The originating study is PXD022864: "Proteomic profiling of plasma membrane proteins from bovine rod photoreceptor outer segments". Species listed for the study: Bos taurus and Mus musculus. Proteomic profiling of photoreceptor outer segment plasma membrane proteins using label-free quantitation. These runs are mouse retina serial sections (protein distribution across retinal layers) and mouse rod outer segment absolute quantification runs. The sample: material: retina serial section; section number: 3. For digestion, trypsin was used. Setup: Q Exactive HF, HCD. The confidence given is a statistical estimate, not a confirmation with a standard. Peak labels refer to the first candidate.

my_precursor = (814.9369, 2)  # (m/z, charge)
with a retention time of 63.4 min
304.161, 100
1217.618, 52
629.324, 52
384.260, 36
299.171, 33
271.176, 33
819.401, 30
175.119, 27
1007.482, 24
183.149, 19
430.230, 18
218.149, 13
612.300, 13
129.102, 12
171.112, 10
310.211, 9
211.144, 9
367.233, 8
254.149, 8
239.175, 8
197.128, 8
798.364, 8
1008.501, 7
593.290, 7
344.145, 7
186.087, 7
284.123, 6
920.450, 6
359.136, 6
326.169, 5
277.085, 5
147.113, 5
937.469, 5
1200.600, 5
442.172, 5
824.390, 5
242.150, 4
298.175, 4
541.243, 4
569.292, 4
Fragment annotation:
147.113 y1 +K
819.401 y7
920.450 y8 +T
1007.482 y9 +S
1217.618 y11 +PI
171.112 b2 +LG
242.150 b3 +A
299.171 b4 +G
129.102 y1-H2O
1200.600 y11-NH3
271.176 a4
186.087 internal-GAG
298.175 internal-PIS
359.136 internal-TPC[Carbamidomethyl]
ID: LGAGLPISTPC[Carbamidomethyl]TTVNK, firm
Modifications: carbamidomethylation on C11 | Calculated mass: 1627.8603 Da | Share of listed intensity explained: 37% | Bonds covered: 8 of 15 | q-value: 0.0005 | Species: Mus musculus | Cleavage: one end was not made by the enzyme | Residues the ladder does not order: L1-G2, P6-I7, P10-N15